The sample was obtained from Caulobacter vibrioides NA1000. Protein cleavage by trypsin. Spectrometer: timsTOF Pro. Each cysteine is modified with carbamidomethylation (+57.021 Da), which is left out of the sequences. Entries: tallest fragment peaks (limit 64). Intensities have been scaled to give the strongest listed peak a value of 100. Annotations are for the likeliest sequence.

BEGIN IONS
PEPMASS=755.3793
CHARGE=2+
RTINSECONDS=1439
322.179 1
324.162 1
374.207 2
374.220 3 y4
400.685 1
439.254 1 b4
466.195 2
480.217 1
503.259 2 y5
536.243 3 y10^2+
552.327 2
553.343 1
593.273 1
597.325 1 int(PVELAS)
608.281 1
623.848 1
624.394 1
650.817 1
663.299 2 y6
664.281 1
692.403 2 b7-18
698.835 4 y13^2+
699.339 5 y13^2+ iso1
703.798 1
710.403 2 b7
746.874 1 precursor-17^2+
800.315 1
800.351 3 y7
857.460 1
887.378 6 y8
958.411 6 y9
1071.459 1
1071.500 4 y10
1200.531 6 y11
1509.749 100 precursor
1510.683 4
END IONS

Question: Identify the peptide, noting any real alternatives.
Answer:
1. LPVELASHCEAAGR | confident, 99%